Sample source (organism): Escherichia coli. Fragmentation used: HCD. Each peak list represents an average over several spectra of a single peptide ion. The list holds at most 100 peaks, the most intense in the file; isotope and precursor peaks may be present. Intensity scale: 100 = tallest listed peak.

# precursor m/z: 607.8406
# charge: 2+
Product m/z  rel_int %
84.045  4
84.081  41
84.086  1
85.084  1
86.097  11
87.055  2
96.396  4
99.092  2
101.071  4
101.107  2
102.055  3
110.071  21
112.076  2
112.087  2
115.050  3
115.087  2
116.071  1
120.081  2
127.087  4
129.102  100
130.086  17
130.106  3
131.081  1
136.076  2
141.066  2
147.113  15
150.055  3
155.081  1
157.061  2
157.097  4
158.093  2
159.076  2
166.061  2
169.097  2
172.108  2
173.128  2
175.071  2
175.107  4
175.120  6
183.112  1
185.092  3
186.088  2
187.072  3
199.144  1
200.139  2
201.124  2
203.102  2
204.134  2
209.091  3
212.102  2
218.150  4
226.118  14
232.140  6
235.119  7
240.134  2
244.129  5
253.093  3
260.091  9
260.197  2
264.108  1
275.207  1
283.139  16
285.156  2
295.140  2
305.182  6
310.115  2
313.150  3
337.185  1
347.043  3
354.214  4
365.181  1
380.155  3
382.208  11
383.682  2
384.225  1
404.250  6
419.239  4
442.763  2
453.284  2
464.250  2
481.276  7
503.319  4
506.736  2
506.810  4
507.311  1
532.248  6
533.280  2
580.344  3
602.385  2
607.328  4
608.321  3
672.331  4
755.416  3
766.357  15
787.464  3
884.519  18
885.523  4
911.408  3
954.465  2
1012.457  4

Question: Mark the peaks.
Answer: y(1) at 147.113, y(2) at 218.150, y(3) at 305.182, y(4) at 404.250, y(5) at 503.319, y(6) at 602.385, y(8) at 787.464, y(9) at 884.519, y(9)++ at 442.763, y(10)++ at 506.810, y(1)-H2O at 129.102, y(1)-NH3 at 130.086, y(2)-H2O at 200.139, y(2)-NH3 at 201.124, b(3)-H2O at 313.150, a(2) at 175.071, Q-NH3 immonium at 84.045, K-NH3 immonium at 84.081, Q immonium at 101.071, K immonium at 101.107, K-NH3 immonium M+1 at 85.084, y(1)-H2O M+1 at 130.106, y(10)++ M+1 at 507.311, y(9) M+1 at 885.523

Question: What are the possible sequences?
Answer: SDKPGQVVVSAK
Posterior probability: 99%

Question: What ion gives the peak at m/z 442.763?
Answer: Ion: y(9)++. m/z: 442.763. Corresponds to the last 9 residues (PGQVVVSAK), charge 2+.

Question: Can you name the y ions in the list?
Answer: y1, y2, y3, y4, y5, y6, y8, y9 and y10.